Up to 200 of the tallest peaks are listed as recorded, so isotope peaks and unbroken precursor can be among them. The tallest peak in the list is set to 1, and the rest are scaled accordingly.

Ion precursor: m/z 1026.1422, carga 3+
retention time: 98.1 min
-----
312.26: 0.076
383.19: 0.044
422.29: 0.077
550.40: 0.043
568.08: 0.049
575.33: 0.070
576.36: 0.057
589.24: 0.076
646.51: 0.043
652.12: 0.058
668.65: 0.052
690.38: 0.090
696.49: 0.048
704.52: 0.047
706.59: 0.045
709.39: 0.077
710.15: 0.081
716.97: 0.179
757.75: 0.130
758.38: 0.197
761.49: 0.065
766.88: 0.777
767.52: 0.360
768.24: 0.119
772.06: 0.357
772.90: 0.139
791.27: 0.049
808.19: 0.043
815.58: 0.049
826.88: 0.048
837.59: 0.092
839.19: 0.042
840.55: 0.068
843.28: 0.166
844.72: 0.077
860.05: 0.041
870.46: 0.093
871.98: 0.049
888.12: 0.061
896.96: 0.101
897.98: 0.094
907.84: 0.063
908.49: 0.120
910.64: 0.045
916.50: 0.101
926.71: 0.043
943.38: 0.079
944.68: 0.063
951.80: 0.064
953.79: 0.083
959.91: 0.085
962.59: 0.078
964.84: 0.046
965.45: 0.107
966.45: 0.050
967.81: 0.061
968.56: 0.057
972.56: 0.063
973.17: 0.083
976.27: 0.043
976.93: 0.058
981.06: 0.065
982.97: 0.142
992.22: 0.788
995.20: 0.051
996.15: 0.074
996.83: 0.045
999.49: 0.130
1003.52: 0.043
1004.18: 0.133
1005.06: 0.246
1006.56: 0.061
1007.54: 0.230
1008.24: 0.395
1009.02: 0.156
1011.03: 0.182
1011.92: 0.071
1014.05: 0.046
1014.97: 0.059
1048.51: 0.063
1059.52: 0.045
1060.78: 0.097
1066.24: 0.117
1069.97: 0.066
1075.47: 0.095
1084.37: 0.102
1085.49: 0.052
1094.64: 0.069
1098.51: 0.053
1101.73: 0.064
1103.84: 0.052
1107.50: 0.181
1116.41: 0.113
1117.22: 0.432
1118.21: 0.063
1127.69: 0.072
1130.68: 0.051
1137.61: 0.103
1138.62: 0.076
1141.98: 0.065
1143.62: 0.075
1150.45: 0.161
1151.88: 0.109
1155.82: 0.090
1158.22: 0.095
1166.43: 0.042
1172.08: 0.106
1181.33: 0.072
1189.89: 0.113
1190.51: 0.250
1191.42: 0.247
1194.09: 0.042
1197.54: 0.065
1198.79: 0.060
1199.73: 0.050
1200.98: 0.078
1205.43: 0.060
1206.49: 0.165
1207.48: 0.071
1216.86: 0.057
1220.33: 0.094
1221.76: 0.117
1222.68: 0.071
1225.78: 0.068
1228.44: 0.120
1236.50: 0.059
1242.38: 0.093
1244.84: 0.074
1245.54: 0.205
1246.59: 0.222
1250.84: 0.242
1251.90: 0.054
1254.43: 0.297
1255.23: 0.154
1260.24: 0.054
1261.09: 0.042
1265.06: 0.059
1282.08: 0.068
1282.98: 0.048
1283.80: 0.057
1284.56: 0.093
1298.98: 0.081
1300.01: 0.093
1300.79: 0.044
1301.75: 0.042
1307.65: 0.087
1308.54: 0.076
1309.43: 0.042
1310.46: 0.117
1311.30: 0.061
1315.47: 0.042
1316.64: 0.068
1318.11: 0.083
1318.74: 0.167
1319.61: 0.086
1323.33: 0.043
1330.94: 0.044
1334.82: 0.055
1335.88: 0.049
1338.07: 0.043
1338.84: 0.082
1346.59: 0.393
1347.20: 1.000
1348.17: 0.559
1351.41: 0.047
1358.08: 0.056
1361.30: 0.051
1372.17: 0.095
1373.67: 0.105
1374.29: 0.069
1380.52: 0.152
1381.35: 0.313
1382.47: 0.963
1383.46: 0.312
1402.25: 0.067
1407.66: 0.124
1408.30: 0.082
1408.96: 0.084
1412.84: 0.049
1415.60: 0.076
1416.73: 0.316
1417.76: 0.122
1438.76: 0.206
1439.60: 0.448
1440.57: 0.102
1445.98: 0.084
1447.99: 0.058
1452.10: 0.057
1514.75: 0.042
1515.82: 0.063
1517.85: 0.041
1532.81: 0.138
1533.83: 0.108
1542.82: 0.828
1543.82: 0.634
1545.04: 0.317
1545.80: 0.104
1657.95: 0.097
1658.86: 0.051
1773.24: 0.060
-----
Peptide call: TPLAGQQFTSRDDDPYCVACFGELFAPK, 0.99
Modifications: none
Calculated mass: 3075.4106 Da
Precursor error: -1.9 ppm
Matched intensity: 13%
Protein: Four and a half LIM domains protein 3 (Fhl3, Q9R059)
Location: 193-220
Protein's organism: Mus musculus
Residues the ladder does not order: T1-P2, G5-Q7, T9-D14, P15-Y16, C17-C20, L24-F25, A26-K28
Peak assignments:
mz,ion
312.26,b3
383.19,b4
575.33,y5
696.49,b7
704.52,y6
761.49,y7
766.88,b14²⁺
843.28,b8
896.96,b16²⁺
908.49,y8
1117.22,y20²⁺
1284.56,y12
1381.35,b25²⁺
1408.30,b26-H2O²⁺
1439.60,y26²⁺
1532.81,b14
1533.83,b14 M+1

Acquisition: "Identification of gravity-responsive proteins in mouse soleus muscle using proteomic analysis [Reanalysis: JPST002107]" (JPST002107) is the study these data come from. Sample: Mus musculus. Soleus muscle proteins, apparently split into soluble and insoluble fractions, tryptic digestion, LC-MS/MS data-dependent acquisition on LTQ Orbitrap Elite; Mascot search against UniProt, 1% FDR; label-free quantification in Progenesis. Proteins were proteolysed with trypsin. Spectra were acquired by CID fragmentation; the instrument was LTQ Orbitrap Elite. Low-resolution MS/MS; allow 0.5 m/z on fragment masses.